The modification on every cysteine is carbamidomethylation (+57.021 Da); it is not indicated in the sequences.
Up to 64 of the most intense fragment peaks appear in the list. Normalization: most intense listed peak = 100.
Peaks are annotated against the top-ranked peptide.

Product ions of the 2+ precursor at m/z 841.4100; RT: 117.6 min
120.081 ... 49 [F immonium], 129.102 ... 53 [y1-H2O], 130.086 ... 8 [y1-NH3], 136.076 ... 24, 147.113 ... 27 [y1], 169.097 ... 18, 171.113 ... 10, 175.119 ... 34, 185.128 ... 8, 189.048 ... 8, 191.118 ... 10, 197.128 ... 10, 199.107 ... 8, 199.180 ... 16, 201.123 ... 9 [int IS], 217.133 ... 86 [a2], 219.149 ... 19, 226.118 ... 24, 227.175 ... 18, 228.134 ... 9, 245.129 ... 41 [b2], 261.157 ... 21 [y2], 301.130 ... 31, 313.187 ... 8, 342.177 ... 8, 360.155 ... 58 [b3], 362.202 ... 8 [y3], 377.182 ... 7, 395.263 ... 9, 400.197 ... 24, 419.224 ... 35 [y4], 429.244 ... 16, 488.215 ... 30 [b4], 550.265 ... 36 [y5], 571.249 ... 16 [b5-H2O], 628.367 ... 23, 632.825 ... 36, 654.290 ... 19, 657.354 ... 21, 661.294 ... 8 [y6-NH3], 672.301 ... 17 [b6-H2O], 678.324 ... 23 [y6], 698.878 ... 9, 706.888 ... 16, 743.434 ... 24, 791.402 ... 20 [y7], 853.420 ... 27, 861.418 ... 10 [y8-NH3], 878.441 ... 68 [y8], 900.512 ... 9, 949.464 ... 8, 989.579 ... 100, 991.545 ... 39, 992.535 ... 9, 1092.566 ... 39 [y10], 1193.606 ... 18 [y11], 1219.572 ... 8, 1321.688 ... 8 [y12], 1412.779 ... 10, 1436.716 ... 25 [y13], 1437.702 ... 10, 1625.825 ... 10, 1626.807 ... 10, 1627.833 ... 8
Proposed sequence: PFDQTTISLQMGTNK picked at isotope +1 (0.90)
Mods: none | Backbone bonds with an ion: 12 of 14 | Taxon: Homo sapiens | Observed mass: 1680.805 Da (M+1 peak)

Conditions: The sample comes from Homo sapiens. Recorded for this sample: run type: fraction series; strain: HEK293; material: cells; dose: 250 µg peptide; fraction: 05. The proteins underwent trypsin digestion. Spectra were acquired by HCD fragmentation.